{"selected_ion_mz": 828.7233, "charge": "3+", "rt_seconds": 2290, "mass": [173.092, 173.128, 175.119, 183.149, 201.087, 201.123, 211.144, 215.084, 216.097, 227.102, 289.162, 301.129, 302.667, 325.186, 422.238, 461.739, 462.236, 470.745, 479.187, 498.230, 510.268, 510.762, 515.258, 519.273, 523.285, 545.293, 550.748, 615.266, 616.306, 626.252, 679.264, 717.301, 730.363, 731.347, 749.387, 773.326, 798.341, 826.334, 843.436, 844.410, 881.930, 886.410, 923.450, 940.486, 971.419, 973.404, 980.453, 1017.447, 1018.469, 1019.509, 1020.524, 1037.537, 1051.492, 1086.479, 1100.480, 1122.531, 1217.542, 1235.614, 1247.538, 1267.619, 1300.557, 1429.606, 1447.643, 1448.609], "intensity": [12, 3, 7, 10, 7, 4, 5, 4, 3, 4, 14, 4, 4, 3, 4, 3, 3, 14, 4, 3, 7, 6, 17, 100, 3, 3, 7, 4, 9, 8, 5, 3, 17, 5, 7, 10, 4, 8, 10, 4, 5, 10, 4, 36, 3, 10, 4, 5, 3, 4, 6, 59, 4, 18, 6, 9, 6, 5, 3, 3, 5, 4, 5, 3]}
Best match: AEPEDHFFLMTEPPLNTPENR
Match probability: 99%
Lower-ranked matches: none
Mods: none | Precursor mass error: +2.2 ppm | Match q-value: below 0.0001 | Source protein: Actin protein 3B (EmuJ_000292600, A0A068XZE9) | Taxon: Echinococcus multilocularis | Observed mass: 2483.148 Da | Stretches of unproven order: A1-E2, P3-H6, T11-E12, L15-N16, P18-E19
Peaks accounted for: 175.119 y1, 289.162 y2, 515.258 y4, 616.306 y5, 843.436 y7, 940.486 y8, 470.745 y8++, 1037.537 y9, 519.273 y9++, 1267.619 y11, 201.087 b2, 679.264 b6, 826.334 b7, 973.404 b8, 1086.479 b9, 1217.542 b10, 498.230 y4-NH3, 923.450 y8-NH3, 461.739 y8-H2O++, 462.236 y8-NH3++, 510.268 y9-H2O++, 510.762 y9-NH3++, 1300.557 b11-H2O, 1429.606 b12-H2O, 173.092 a2, 798.341 a7, 183.149 internal PL-CO, 211.144 internal PL, 216.097 internal NT, 227.102 internal EP, 325.186 internal PLN, 422.238 internal PPLN, 479.187 internal PEDH, 523.285 internal PPLNT, 773.326 internal PEDHFF

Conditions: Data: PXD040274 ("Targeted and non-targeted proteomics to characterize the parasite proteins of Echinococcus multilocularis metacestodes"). The sample analysed here came from Echinococcus multilocularis. enzyme=trypsin. Ion dissociation was performed by HCD.